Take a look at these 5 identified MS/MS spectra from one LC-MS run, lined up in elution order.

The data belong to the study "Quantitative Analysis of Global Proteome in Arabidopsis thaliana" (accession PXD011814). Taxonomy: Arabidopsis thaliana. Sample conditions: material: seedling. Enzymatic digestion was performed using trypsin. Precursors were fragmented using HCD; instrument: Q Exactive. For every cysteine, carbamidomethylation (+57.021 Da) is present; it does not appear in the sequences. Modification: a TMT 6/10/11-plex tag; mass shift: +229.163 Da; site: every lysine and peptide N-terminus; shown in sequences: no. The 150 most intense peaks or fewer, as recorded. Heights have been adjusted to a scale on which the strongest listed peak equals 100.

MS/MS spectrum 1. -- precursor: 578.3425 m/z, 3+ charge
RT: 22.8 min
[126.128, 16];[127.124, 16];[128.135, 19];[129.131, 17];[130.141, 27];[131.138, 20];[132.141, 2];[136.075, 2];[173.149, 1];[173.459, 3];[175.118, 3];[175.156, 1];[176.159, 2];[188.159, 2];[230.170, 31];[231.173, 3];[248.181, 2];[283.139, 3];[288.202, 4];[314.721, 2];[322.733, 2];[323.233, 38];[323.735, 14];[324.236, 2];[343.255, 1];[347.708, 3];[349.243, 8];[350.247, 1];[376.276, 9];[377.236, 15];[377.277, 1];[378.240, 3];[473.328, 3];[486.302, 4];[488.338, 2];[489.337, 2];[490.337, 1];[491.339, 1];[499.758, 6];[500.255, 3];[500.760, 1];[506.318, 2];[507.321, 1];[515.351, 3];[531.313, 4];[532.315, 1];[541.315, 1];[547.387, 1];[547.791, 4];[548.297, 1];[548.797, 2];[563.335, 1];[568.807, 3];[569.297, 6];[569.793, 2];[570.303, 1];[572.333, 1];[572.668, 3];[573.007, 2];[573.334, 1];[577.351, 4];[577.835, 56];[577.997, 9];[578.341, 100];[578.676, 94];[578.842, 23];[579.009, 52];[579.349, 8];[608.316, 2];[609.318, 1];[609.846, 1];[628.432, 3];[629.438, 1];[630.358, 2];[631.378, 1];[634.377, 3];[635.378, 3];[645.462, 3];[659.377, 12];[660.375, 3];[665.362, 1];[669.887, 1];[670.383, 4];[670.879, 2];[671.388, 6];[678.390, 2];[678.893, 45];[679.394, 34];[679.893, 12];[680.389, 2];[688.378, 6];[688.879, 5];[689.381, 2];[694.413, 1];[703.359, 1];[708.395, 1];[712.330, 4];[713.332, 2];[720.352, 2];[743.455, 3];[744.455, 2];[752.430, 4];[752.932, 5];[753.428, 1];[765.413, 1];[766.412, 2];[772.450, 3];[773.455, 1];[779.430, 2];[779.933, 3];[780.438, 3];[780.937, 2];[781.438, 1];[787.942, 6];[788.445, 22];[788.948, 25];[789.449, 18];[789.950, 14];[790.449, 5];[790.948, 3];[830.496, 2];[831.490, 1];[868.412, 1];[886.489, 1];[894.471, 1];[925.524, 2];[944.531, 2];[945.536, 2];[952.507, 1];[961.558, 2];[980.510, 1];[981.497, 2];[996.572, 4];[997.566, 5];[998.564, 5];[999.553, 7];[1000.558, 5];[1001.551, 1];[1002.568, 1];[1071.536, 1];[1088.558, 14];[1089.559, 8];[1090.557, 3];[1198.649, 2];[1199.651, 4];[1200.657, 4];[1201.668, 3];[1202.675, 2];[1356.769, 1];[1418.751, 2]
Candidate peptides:
#1 FPGQLNSDLRK (prob. 99%)
Peak identities: 376.276 [y1], 645.462 [y3], 323.233 [y3++], 961.558 [y6], 630.358 [y9++], 1356.769 [y10], 678.893 [y10++], 377.236 [b1], 531.313 [b3], 659.377 [b4], 772.450 [b5], 886.489 [b6], 1088.558 [b8], 515.351 [y2-NH3], 628.432 [y3-NH3], 314.721 [y3-NH3++], 743.455 [y4-NH3], 830.496 [y5-NH3], 944.531 [y6-NH3], 669.887 [y10-H2O++], 670.383 [y10-NH3++], 1071.536 [b8-NH3], 349.243 [a1], 631.378 [a4], 744.455 [a5], 572.333 [p-H2O+++], 572.668 [p-NH3+++], 578.341 [p+++], 283.139 [int PGQ], 230.170 [tag ion], 126.128 [reporter ion], 127.124 [reporter ion], 128.135 [reporter ion], 129.131 [reporter ion], 130.141 [reporter ion], 131.138 [reporter ion], 132.141 [reporter ion isotope], 231.173 [tag ion isotope], 323.735 [y3++ isotope], 324.236 [y3++ 2nd isotope], 350.247 [a1 isotope], 377.277 [y1 isotope], 378.240 [b1 isotope], 532.315 [b3 isotope], 573.007 [p-NH3+++ isotope], 578.676 [p+++ isotope], 579.009 [p+++ 2nd isotope], 579.349 [p+++ 3rd isotope], 629.438 [y3-NH3 isotope], 660.375 [b4 isotope], 670.879 [y10-NH3++ isotope], 679.394 [y10++ isotope], 679.893 [y10++ 2nd isotope], 680.389 [y10++ 3rd isotope], 773.455 [b5 isotope], 945.536 [y6-NH3 isotope], 1089.559 [b8 isotope], 1090.557 [b8 2nd isotope]

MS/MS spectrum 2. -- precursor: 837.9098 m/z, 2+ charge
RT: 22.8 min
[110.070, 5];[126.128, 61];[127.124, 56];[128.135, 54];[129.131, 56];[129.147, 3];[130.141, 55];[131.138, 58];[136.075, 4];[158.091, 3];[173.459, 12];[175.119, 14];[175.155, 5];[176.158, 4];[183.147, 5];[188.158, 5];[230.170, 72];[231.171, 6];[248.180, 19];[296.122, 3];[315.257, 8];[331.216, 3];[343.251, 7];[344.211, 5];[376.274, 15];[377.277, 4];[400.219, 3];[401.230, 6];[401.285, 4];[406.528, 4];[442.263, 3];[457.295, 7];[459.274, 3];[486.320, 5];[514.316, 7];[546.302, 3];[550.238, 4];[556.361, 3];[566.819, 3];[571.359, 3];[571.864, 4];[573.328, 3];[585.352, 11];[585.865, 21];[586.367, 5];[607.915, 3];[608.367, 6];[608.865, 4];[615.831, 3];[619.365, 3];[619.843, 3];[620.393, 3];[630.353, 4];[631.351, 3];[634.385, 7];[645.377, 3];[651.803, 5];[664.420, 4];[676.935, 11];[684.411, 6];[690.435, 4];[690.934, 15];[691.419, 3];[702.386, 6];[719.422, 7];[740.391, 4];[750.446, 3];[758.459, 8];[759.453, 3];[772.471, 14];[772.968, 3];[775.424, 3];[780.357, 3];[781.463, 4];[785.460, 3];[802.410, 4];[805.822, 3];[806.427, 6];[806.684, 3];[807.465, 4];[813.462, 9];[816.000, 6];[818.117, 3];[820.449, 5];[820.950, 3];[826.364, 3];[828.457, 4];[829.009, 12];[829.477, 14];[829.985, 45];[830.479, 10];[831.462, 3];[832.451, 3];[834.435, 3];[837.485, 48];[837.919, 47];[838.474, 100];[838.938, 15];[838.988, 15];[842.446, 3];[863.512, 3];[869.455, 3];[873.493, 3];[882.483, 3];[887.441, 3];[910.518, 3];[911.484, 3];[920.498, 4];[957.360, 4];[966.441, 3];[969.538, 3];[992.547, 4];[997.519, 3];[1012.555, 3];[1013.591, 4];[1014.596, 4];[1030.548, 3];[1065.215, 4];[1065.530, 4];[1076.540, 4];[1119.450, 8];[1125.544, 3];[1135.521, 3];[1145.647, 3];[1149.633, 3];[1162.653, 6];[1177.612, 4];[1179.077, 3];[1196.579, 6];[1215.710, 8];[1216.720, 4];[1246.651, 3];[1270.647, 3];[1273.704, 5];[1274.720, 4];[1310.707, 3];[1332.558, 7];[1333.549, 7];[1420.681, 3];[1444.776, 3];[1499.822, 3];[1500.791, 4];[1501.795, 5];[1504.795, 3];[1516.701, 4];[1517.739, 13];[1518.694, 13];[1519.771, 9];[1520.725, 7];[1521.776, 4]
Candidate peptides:
#1 INVYYNEASCGR (prob. 90%)
Peak identities: 175.119 [y1], 550.238 [y5], 1119.450 [y9], 1332.558 [y11], 343.251 [b1], 457.295 [b2], 556.361 [b3], 719.422 [b4], 882.483 [b5], 158.091 [y1-NH3], 315.257 [a1], 136.075 [Imm-Y], 230.170 [tag ion], 126.128 [reporter ion], 127.124 [reporter ion], 128.135 [reporter ion], 129.131 [reporter ion], 130.141 [reporter ion], 131.138 [reporter ion], 231.171 [tag ion isotope]

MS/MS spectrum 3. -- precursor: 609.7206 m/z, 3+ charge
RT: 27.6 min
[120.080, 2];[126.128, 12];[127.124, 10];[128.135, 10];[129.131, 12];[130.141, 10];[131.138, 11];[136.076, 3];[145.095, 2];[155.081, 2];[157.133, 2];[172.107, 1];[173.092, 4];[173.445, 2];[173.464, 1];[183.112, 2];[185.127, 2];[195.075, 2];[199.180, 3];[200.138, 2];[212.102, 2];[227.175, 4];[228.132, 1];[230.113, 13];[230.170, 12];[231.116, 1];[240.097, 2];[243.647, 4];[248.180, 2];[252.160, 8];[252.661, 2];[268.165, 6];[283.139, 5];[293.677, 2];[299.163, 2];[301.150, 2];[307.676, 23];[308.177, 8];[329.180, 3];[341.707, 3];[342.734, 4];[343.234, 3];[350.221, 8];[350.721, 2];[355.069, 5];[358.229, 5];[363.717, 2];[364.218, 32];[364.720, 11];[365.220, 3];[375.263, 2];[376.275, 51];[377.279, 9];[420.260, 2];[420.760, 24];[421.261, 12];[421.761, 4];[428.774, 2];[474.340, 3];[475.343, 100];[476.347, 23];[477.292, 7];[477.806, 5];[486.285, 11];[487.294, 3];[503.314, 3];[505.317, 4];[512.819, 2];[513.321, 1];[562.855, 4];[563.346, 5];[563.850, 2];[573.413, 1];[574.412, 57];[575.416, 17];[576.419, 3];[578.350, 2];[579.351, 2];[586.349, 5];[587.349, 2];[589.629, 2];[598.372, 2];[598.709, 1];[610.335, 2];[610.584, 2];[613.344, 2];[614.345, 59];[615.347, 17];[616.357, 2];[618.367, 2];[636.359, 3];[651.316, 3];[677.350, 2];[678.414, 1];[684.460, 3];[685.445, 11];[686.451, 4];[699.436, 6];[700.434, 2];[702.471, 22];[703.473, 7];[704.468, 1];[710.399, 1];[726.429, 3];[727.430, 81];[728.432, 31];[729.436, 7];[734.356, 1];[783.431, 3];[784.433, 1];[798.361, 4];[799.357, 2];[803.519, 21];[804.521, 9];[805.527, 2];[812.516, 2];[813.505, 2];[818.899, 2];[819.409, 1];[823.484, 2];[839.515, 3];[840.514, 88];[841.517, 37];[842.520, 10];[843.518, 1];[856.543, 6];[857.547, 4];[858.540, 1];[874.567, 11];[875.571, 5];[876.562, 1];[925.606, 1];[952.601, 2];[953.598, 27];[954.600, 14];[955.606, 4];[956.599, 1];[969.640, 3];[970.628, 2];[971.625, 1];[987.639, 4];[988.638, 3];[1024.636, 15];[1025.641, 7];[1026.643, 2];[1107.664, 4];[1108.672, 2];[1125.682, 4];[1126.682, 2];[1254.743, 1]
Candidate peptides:
#1 QQQILLATQVVK (prob. 99%)
Peak identities: 376.275 [y1], 475.343 [y2], 574.412 [y3], 702.471 [y4], 803.519 [y5], 987.639 [y7], 358.229 [b1], 486.285 [b2], 614.345 [b3], 727.430 [b4], 840.514 [b5], 953.598 [b6], 1024.636 [b7], 1125.682 [b8], 684.460 [y4-H2O], 685.445 [y4-NH3], 856.543 [y6-H2O], 428.774 [y6-H2O++], 710.399 [b4-NH3], 823.484 [b5-NH3], 1107.664 [b8-H2O], 586.349 [a3], 699.436 [a4], 812.516 [a5], 925.606 [a6], 145.095 [int AT-CO], 155.081 [int AT-H2O], 157.133 [int LA-CO], 173.092 [int AT], 185.127 [int LA], 199.180 [int IL-CO], 200.138 [int QV-CO], 212.102 [int TQ-H2O], 227.175 [int IL], 228.132 [int QV], 230.113 [int TQ], 283.139 [int ATQ-H2O], 301.150 [int ATQ], 329.180 [int TQV], 230.170 [tag ion], 126.128 [reporter ion], 127.124 [reporter ion], 128.135 [reporter ion], 129.131 [reporter ion], 130.141 [reporter ion], 131.138 [reporter ion], 231.116 [int TQ isotope], 377.279 [y1 isotope], 476.347 [y2 isotope], 575.416 [y3 isotope], 576.419 [y3 2nd isotope], 587.349 [a3 isotope], 615.347 [b3 isotope], 686.451 [y4-NH3 isotope], 700.434 [a4 isotope], 703.473 [y4 isotope], 728.432 [b4 isotope], 729.436 [b4 2nd isotope], 804.521 [y5 isotope], 805.527 [y5 2nd isotope], 841.517 [b5 isotope], 842.520 [b5 2nd isotope], 843.518 [b5 3rd isotope], 857.547 [y6-H2O isotope], 954.600 [b6 isotope], 955.606 [b6 2nd isotope], 988.638 [y7 isotope], 1025.641 [b7 isotope], 1026.643 [b7 2nd isotope], 1108.672 [b8-H2O isotope], 1126.682 [b8 isotope]

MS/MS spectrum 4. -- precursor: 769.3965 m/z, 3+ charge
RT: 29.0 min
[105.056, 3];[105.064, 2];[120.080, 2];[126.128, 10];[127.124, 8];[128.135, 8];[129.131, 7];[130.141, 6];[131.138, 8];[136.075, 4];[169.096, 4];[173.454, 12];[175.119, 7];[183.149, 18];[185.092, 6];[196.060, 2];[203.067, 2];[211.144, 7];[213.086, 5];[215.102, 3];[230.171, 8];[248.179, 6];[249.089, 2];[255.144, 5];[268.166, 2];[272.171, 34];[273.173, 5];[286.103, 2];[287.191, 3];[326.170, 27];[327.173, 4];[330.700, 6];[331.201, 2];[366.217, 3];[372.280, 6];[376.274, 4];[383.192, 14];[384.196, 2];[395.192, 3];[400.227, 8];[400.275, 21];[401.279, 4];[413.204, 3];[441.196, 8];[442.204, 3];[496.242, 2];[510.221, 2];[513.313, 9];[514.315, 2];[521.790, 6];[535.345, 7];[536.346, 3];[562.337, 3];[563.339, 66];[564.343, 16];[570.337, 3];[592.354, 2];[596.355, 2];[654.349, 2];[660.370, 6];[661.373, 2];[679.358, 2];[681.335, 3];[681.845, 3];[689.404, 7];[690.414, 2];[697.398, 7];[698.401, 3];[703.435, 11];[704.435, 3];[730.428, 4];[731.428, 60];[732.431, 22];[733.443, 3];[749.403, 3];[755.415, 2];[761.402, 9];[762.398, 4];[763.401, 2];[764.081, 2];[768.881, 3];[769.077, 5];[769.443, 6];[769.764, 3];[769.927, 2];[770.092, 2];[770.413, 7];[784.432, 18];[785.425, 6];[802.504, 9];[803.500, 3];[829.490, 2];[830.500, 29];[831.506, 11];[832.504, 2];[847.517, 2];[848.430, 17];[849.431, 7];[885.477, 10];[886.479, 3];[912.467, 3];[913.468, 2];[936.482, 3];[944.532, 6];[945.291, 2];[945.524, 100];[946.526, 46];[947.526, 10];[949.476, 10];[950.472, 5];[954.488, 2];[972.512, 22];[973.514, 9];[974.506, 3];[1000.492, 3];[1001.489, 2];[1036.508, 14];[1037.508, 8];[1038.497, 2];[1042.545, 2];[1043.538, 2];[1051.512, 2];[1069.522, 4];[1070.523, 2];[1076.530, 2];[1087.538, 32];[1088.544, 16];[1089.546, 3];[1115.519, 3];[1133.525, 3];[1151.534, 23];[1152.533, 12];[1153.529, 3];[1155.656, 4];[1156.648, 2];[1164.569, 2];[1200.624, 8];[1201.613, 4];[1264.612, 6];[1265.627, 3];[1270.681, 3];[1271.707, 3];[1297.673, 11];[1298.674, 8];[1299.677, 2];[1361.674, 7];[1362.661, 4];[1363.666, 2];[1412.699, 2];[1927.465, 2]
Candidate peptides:
#1 GIYPAVDPLDSTSTM(ox)LQPR (prob. 90%)
Peak identities: 175.119 [y1], 272.171 [y2], 400.227 [y3], 513.313 [y4], 761.402 [y6], 848.430 [y7], 949.476 [y8], 1036.508 [y9], 1151.534 [y10], 1264.612 [y11], 1361.674 [y12], 681.335 [y12++], 287.191 [b1], 400.275 [b2], 563.339 [b3], 731.428 [b5], 830.500 [b6], 945.524 [b7], 1155.656 [b9], 1270.681 [b10], 255.144 [y2-NH3], 596.355 [y5-CH4SO], 697.398 [y6-CH4SO], 784.432 [y7-CH4SO], 885.477 [y8-CH4SO], 972.512 [y9-CH4SO], 1087.538 [y10-CH4SO], 1133.525 [y10-H2O], 1200.624 [y11-CH4SO], 1297.673 [y12-CH4SO], 1412.699 [y13-CH4SO], 372.280 [a2], 535.345 [a3], 703.435 [a5], 802.504 [a6], 169.096 [int PA], 183.149 [int PL-CO], 185.092 [int DP-CO], 203.067 [int DS], 211.144 [int PL], 213.086 [int DP], 215.102 [int VD], 249.089 [int TM(ox)], 268.166 [int PAV], 326.170 [int DPL], 383.192 [int PAVD], 413.204 [int PLDS], 441.196 [int DPLD], 136.075 [Imm-Y], 230.171 [tag ion], 126.128 [reporter ion], 127.124 [reporter ion], 128.135 [reporter ion], 129.131 [reporter ion], 130.141 [reporter ion], 131.138 [reporter ion], 273.173 [y2 isotope], 327.173 [int DPL isotope], 384.196 [int PAVD isotope], 401.279 [b2 isotope], 514.315 [y4 isotope], 536.346 [a3 isotope], 564.343 [b3 isotope], 698.401 [y6-CH4SO isotope], 704.435 [a5 isotope], 732.431 [b5 isotope], 803.500 [a6 isotope], 831.506 [b6 isotope], 832.504 [b6 2nd isotope], 849.431 [y7 isotope], 886.479 [y8-CH4SO isotope], 946.526 [b7 isotope], 947.526 [b7 2nd isotope], 950.472 [y8 isotope], 973.514 [y9-CH4SO isotope], 1037.508 [y9 isotope], 1088.544 [y10-CH4SO isotope], 1089.546 [y10-CH4SO 2nd isotope], 1152.533 [y10 isotope], 1153.529 [y10 2nd isotope], 1298.674 [y12-CH4SO isotope], 1299.677 [y12-CH4SO 2nd isotope]

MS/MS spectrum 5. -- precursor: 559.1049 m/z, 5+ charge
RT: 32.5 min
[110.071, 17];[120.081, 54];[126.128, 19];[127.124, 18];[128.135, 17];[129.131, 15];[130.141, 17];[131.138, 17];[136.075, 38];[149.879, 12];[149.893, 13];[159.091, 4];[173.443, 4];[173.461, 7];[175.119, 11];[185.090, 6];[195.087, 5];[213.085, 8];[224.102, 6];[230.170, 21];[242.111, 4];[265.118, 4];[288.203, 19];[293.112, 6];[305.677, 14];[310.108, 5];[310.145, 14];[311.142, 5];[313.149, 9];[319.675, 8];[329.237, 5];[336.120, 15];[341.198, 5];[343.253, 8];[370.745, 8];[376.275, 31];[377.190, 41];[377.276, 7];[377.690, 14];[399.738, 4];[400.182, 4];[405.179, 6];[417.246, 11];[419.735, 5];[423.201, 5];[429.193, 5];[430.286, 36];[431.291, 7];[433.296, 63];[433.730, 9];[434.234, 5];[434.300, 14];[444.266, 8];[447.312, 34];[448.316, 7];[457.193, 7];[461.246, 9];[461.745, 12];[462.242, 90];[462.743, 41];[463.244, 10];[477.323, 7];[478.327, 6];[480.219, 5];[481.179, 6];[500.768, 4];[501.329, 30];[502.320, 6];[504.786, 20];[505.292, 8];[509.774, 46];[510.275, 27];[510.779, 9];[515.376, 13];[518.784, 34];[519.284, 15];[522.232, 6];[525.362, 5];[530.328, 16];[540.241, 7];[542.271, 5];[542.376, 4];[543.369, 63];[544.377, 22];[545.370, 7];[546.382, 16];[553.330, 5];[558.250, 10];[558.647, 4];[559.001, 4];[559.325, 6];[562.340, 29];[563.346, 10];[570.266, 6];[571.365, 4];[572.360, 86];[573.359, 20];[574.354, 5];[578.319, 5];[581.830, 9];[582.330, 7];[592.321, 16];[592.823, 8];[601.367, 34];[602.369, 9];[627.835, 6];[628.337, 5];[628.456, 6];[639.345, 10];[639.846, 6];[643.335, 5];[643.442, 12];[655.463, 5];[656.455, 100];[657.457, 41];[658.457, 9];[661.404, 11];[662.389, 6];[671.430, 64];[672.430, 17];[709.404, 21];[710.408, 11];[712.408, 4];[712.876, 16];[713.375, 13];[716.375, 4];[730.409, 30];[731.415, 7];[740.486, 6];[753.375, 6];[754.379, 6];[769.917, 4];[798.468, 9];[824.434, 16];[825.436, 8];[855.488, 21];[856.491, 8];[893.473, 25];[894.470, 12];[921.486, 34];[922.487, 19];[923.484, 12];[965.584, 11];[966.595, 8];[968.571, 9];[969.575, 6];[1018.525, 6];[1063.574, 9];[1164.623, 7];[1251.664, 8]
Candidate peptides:
#1 VDGHDLGLFAIFDGHLGHDVAK (prob. 99%)
Peak identities: 376.275 [y1], 447.312 [y2], 546.382 [y3], 661.404 [y4], 798.468 [y5], 399.738 [y5++], 855.488 [y6], 968.571 [y7], 581.830 [y9++], 639.345 [y10++], 712.876 [y11++], 329.237 [b1], 444.266 [b2], 319.675 [b4++], 753.375 [b5], 377.190 [b5++], 433.730 [b6++], 462.242 [b7++], 518.784 [b8++], 592.321 [b9++], 627.835 [b10++], 430.286 [y2-NH3], 419.735 [y6-NH3++], 509.774 [b8-H2O++], 423.201 [int GHDL], 110.071 [Imm-H], 120.081 [Imm-F], 230.170 [tag ion], 126.128 [reporter ion], 127.124 [reporter ion], 128.135 [reporter ion], 129.131 [reporter ion], 130.141 [reporter ion], 131.138 [reporter ion], 377.276 [y1 isotope], 377.690 [b5++ isotope], 431.291 [y2-NH3 isotope], 434.234 [b6++ isotope], 448.316 [y2 isotope], 462.743 [b7++ isotope], 463.244 [b7++ 2nd isotope], 510.275 [b8-H2O++ isotope], 510.779 [b8-H2O++ 2nd isotope], 519.284 [b8++ isotope], 582.330 [y9++ isotope], 592.823 [b9++ isotope], 628.337 [b10++ isotope], 639.846 [y10++ isotope], 713.375 [y11++ isotope], 754.379 [b5 isotope], 856.491 [y6 isotope], 969.575 [y7 isotope]